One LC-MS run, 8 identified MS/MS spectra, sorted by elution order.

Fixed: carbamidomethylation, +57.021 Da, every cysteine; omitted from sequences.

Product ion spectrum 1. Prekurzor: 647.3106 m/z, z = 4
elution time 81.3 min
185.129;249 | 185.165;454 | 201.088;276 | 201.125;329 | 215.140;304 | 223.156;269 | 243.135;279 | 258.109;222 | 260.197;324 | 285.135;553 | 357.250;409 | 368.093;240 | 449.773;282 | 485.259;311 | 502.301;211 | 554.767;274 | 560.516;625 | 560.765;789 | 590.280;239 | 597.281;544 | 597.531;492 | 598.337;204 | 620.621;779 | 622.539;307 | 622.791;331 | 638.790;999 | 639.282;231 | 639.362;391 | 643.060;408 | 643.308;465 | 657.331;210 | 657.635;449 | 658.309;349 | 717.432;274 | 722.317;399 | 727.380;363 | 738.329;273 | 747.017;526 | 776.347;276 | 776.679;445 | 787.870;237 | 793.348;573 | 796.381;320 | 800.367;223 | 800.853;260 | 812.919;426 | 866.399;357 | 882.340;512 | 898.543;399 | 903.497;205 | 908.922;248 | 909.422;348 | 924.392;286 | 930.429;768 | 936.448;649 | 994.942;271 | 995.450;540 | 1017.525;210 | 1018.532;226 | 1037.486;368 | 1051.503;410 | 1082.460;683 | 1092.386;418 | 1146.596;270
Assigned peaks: 260.197 (y2 +IK) | 502.301 (y4 +QN) | 639.362 (y5 +H) | 800.367 (y13²⁺) | 930.429 (y15²⁺ +PY) | 620.621 (y15³⁺) | 994.942 (y16²⁺ +E) | 1051.503 (y17²⁺ +I) | 747.017 (y18³⁺ +H) | 560.516 (y18⁴⁺) | 597.281 (y19⁴⁺ +F) | 201.125 (b2 +VT) | 485.259 (b4 +FH) | 598.337 (b5 +I) | 727.380 (b6 +E) | 787.870 (b13²⁺) | 908.922 (b15²⁺ +QN) | 738.329 (b18³⁺ +MHQ) | 776.347 (b19³⁺ +N) | 643.060 (p-NH3⁴⁺) | 560.765 (y18⁴⁺+i) | 597.531 (y19⁴⁺+i) | 643.308 (p-NH3⁴⁺+i) | 776.679 (b19³⁺+i) | 909.422 (b15²⁺+i) | 995.450 (y16²⁺+i)
Peptide: VTFHIEPYSNRDDQNMHQNIK
How sure: 0.99

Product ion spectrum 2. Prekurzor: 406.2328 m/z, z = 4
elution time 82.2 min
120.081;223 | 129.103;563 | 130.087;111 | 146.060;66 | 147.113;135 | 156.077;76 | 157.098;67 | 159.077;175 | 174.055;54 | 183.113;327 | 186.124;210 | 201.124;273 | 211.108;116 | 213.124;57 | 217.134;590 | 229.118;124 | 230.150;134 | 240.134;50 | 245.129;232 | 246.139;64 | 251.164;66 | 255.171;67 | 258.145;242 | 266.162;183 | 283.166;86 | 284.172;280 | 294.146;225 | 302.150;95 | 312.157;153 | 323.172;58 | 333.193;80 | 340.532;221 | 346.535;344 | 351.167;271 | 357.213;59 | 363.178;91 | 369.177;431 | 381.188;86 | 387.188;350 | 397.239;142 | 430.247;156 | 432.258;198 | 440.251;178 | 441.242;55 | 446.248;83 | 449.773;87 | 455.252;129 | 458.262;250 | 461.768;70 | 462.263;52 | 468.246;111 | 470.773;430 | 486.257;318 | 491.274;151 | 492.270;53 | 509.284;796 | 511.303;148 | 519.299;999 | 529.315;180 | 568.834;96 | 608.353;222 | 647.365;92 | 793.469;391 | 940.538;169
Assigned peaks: 147.113 (y1 +K) | 284.172 (y2 +H) | 509.284 (y4 +PQ) | 608.353 (y5 +V) | 793.469 (y7 +GK) | 397.239 (y7²⁺) | 940.538 (y8 +F) | 470.773 (y8²⁺) | 519.299 (y9²⁺ +P) | 346.535 (y9³⁺) | 568.834 (y10²⁺ +V) | 229.118 (b2 +EV) | 387.188 (b4 +TG) | 486.257 (b5 +V) | 129.103 (y1-H2O) | 130.087 (y1-NH3) | 266.162 (y2-H2O) | 491.274 (y4-H2O) | 462.263 (y8-NH3²⁺) | 211.108 (b2-H2O) | 312.157 (b3-H2O) | 369.177 (b4-H2O) | 468.246 (b5-H2O) | 201.124 (a2) | 458.262 (a5) | 157.098 (internal GV) | 159.077 (internal TG) | 186.124 (internal GK) | 217.134 (internal PF-CO) | 240.134 (internal VTG-H2O) | 245.129 (internal PF) | 258.145 (internal VTG) | 302.150 (internal PFG) | 333.193 (internal FGK) | 357.213 (internal VTGV) | 363.178 (internal PQH) | 430.247 (internal PFGK) | 529.315 (internal PFGKV) | 120.081 (F immonium)
Peptide: EVTGVVPFGKVPQHK
How sure: 0.99

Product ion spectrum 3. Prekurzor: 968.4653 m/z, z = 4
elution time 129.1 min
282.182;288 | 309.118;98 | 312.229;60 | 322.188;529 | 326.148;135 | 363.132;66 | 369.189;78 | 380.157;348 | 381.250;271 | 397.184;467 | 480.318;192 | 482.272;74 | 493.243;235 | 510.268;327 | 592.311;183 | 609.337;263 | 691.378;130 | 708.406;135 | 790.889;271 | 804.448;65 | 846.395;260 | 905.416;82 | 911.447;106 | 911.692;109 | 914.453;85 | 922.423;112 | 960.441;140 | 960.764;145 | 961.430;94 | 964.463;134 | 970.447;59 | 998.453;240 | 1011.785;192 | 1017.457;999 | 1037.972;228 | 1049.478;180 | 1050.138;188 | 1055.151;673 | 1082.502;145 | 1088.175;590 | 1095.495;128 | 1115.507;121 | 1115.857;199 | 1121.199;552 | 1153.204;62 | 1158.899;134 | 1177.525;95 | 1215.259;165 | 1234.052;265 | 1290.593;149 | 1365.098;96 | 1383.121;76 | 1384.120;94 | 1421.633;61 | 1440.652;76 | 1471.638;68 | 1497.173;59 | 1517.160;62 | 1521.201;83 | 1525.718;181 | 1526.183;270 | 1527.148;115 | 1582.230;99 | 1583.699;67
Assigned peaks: 322.188 (y2 +FR) | 790.889 (y14²⁺) | 905.416 (y16²⁺ +ND) | 1037.972 (y18²⁺ +HQ) | 1095.495 (y19²⁺ +D) | 1234.052 (y21²⁺ +NY) | 1290.593 (y22²⁺ +I) | 1383.121 (y24²⁺ +GQ) | 922.423 (y24³⁺) | 960.441 (y25³⁺ +N) | 1497.173 (y26²⁺ +N) | 998.453 (y26³⁺) | 1017.457 (y27³⁺ +G) | 1582.230 (y28²⁺ +I) | 1055.151 (y28³⁺) | 1088.175 (y29³⁺ +V) | 1121.199 (y30³⁺ +V) | 1158.899 (y31³⁺ +I) | 911.447 (y33⁴⁺ +PA) | 326.148 (b3 +NNP) | 397.184 (b4 +A) | 510.268 (b5 +I) | 609.337 (b6 +V) | 708.406 (b7 +V) | 1517.160 (y27-NH3²⁺) | 309.118 (b3-NH3) | 380.157 (b4-NH3) | 493.243 (b5-NH3) | 592.311 (b6-NH3) | 691.378 (b7-NH3) | 369.189 (a4) | 482.272 (a5) | 282.182 (internal PAI) | 312.229 (internal IVV) | 381.250 (internal PAIV) | 480.318 (internal PAIVV) | 911.692 (y33⁴⁺+i)
Peptide: NNPAIVVIGNNGQINYDHQNDGATQALASCQRDFR
How sure: 0.90

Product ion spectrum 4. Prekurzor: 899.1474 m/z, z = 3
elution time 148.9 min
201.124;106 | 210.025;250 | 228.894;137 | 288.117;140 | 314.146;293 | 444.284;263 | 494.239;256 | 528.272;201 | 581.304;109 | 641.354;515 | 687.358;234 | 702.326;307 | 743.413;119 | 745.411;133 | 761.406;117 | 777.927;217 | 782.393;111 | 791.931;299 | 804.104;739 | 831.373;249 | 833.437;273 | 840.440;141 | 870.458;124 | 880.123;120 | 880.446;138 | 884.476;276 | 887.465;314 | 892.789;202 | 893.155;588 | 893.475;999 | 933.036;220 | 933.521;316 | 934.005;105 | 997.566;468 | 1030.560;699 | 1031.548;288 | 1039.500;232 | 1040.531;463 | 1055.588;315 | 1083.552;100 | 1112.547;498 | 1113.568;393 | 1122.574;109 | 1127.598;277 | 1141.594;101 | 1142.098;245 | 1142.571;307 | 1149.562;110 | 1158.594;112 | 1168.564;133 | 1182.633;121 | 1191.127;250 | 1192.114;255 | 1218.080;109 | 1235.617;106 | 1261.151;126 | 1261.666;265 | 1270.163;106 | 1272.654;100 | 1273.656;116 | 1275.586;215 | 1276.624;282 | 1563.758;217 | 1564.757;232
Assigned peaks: 745.411 (y7) | 1030.560 (y10 +PTS) | 1158.594 (y11 +Q) | 1272.654 (y12 +N) | 933.036 (y17²⁺) | 997.566 (y18²⁺ +E) | 1127.598 (y20²⁺ +ME) | 804.104 (y21³⁺ +R) | 702.326 (b6) | 831.373 (b7 +E) | 494.239 (b8²⁺ +R) | 833.437 (b14²⁺) | 1040.531 (b18²⁺) | 1261.151 (b23²⁺) | 1141.594 (y11-NH3) | 893.155 (p-H2O³⁺) | 893.475 (p-NH3³⁺) | 1273.656 (y12+i)
Peptide: GLDRMEERLPILNQPTSEIVASAR
How sure: 0.90

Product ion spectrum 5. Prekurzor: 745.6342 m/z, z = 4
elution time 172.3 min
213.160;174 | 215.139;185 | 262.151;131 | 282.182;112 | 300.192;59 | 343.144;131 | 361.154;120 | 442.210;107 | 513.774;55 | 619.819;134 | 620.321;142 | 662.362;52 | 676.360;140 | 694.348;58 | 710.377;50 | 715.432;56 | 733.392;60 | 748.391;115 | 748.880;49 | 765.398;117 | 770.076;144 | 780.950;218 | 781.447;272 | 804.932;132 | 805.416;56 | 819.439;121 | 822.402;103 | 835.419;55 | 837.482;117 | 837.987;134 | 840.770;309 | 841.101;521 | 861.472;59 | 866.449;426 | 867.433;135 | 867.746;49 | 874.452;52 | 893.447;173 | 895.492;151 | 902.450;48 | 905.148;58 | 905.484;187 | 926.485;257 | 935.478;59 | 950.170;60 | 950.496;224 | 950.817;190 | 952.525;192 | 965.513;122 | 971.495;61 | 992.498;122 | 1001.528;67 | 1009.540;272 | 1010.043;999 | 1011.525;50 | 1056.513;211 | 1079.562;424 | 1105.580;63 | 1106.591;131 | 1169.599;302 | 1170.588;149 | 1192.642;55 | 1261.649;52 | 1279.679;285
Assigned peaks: 694.348 (y6) | 822.402 (y7 +Q) | 893.447 (y8 +A) | 1056.513 (y9 +Y) | 1169.599 (y10 +I) | 710.377 (y12²⁺ +HI) | 895.492 (y16²⁺) | 770.076 (y20³⁺) | 840.770 (y22³⁺ +PD) | 926.485 (y25³⁺ +GTV) | 950.170 (y26³⁺ +A) | 361.154 (b4) | 1079.562 (b20²⁺) | 950.496 (y17-H2O²⁺) | 343.144 (b4-H2O) | 442.210 (b5-H2O) | 841.101 (y22³⁺+i)
Peptide: MAGTVPDYRAQGLISHIIYAQTLAM[Oxidation]DK
How sure: 0.90

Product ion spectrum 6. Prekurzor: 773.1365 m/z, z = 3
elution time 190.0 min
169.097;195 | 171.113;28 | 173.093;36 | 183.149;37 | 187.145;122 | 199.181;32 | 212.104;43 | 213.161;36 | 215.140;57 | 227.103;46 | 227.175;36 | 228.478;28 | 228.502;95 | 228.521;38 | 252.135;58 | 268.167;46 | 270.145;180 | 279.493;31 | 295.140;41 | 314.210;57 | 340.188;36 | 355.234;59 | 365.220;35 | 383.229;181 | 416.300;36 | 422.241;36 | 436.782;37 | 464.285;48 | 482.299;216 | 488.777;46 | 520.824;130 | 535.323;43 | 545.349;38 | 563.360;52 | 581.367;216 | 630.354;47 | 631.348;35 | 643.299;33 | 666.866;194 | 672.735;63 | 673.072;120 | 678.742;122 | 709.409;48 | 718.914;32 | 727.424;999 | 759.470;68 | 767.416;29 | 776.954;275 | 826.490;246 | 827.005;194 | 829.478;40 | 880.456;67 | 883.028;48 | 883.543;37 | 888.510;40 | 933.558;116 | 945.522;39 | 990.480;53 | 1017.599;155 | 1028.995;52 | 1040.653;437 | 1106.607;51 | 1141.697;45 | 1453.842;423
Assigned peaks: 416.300 (y3 +RLK) | 545.349 (y4 +E) | 759.470 (y6 +TI) | 436.782 (y7²⁺ +L) | 1040.653 (y9 +PA) | 520.824 (y9²⁺) | 1141.697 (y10 +T) | 1453.842 (y13 +PNT) | 727.424 (y13²⁺) | 776.954 (y14²⁺ +V) | 826.490 (y15²⁺ +V) | 883.028 (y16²⁺ +I) | 933.558 (y17²⁺ +T) | 1017.599 (y19²⁺ +PA) | 678.742 (y19³⁺) | 171.113 (b2 +LG) | 718.914 (y13-NH3²⁺) | 535.323 (b6-H2O) | 169.097 (internal PA) | 173.093 (internal AT) | 187.145 (internal TI-CO) | 212.104 (internal PN) | 213.161 (internal IV) | 215.140 (internal TI) | 252.135 (internal PAT-H2O) | 268.167 (internal GIP) | 270.145 (internal PAT) | 314.210 (internal TIV) | 383.229 (internal IPAT) | 482.299 (internal PATIV) | 581.367 (internal PATIVV)
Peptide: LGIPATIVVPNTTPALTIERLK
How sure: 0.99

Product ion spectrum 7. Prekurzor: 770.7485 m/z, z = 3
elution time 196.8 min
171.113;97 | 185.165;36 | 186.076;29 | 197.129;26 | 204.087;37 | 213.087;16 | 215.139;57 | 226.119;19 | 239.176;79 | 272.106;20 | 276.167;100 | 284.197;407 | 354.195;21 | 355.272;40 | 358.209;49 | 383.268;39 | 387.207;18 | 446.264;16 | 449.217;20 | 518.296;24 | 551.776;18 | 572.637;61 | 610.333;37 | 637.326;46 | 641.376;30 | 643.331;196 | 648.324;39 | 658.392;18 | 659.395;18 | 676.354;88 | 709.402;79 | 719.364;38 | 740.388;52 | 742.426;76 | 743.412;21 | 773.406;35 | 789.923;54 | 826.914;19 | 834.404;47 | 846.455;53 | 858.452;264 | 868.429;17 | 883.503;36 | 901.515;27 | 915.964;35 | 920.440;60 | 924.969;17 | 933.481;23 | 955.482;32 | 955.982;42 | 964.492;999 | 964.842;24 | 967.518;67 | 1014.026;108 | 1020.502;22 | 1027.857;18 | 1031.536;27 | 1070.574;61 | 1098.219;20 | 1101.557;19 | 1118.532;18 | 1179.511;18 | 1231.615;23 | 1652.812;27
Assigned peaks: 276.167 (y2 +TR) | 518.296 (y4 +LE) | 740.388 (y12²⁺) | 789.923 (y13²⁺ +V) | 858.452 (y14²⁺ +H) | 915.964 (y15²⁺ +D) | 964.492 (y16²⁺ +P) | 1014.026 (y17²⁺ +V) | 676.354 (y17³⁺) | 1070.574 (y18²⁺ +L) | 171.113 (b2 +GL) | 284.197 (b3 +L) | 383.268 (b4 +V) | 955.482 (y16-H2O²⁺) | 955.982 (y16-NH3²⁺) | 355.272 (a4) | 197.129 (internal VP) | 213.087 (internal PD) | 215.139 (internal IT) | 449.217 (internal VPDH)
Peptide: GLLVPDHVITRLMMSELETR
How sure: 0.90

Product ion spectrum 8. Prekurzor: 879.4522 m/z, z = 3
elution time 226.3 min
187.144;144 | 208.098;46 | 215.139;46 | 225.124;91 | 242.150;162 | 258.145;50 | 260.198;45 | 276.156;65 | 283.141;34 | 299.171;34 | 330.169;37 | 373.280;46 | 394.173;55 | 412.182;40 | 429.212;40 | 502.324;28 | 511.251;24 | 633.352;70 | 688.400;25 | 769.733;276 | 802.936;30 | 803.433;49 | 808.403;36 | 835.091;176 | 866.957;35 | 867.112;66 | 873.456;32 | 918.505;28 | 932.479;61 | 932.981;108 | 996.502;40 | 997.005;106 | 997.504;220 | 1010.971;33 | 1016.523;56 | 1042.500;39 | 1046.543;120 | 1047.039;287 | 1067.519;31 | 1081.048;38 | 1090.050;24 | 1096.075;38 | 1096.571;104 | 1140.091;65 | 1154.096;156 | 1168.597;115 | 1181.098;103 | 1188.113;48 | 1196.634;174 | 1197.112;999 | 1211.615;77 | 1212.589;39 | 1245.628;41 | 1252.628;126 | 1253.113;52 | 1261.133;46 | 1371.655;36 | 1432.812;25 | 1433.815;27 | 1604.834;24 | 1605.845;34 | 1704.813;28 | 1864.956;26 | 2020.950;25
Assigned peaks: 276.156 (y2 +EK) | 918.505 (y7) | 633.352 (y10²⁺ +SFL) | 1154.096 (y19²⁺) | 769.733 (y19³⁺) | 1211.615 (y20²⁺ +D) | 215.139 (b2 +TL) | 330.169 (b3 +D) | 1371.655 (b12) | 1181.098 (b20²⁺) | 1245.628 (b21²⁺ +E) | 258.145 (y2-H2O) | 996.502 (y16-NH3²⁺) | 1096.571 (y18-H2O²⁺) | 187.144 (a2) | 873.456 (p-H2O³⁺)
Peptide: TLDPNSPRDFIDSFLIRMLEEK
How sure: 0.90

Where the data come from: This sample is of Mus musculus origin. The enzyme used for digestion was trypsin. Mass spectrometer: Q Exactive. Fragmentation method: HCD.